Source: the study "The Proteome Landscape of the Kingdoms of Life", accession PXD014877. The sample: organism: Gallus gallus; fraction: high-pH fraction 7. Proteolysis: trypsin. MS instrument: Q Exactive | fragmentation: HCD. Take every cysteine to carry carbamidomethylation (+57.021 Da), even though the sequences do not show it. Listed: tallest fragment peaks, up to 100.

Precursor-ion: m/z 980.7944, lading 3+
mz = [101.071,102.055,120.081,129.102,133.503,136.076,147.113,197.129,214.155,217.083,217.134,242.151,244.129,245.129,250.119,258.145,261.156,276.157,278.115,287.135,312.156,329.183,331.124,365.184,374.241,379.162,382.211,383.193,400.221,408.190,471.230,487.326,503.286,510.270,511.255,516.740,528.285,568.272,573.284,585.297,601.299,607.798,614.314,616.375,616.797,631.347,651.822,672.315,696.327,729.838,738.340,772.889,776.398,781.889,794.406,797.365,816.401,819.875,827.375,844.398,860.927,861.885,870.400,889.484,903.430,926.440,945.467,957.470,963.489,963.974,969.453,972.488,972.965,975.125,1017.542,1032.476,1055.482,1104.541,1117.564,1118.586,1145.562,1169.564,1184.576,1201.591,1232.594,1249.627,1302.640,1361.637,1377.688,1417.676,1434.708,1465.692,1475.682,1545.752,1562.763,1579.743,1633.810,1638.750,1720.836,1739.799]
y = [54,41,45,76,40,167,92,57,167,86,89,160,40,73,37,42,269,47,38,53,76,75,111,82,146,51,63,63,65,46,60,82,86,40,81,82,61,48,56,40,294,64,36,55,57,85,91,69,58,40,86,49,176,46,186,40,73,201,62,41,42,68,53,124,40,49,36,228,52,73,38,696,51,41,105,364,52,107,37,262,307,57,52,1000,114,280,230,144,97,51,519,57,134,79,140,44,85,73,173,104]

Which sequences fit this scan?
AENRPTFSEISENYTPFYYQNLEK [0.99]

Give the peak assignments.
{"1201.591": "y9+", "1032.476": "b9+", "1145.562": "b10+", "601.299": "y9++", "1302.640": "y10+", "957.470": "y7+", "819.875": "b14++", "794.406": "y6+", "776.398": "y6-H2O+", "136.076": "imm(Y)", "1361.637": "b12+", "1475.682": "b13+", "1232.594": "b11+", "331.124": "internal SEN", "1104.541": "y8+", "1739.799": "b15+", "147.113": "y1+", "651.822": "y10++", "217.134": "internal PF-CO", "503.286": "y4+", "738.340": "b13++", "217.083": "internal SE", "631.347": "y5+", "516.740": "b9++", "129.102": "y1-H2O+", "245.129": "internal PF", "816.401": "b7+", "1638.750": "b14+", "672.315": "b12-H2O++", "861.885": "b15-NH3++", "607.798": "b11-H2O++", "471.230": "b4+", "616.797": "b11++", "1465.692": "y11+", "573.284": "b10++", "101.071": "imm(Q)", "870.400": "b15++", "287.135": "a3+", "1184.576": "y9-NH3+", "379.162": "internal NYT", "276.157": "y2+", "408.190": "internal PFY", "120.081": "imm(F)", "1579.743": "y12+", "258.145": "y2-H2O+", "102.055": "imm(E)", "975.125": "p-NH3+++", "903.430": "b8+", "729.838": "b13-NH3++", "278.115": "internal NY", "250.119": "internal NY-CO", "1117.564": "a10+", "614.314": "y5-NH3+"}
Further peaks fit a co-eluting peptide: QLSAQGQMTQLCELINK, charge 2, m/z 981.49; its peaks: b2+ 242.151, y2+ 261.156, b3+ 329.183, y3+ 374.241, b4+ 400.221, y4+ 487.326, b6+ 585.297, b8+ 844.398, y7+ 889.484, y8+ 1017.542, y9+ 1118.586, y10+ 1249.627, y11+ 1377.688, y12+ 1434.708, y13+ 1562.763, y14+ 1633.810, y15+ 1720.836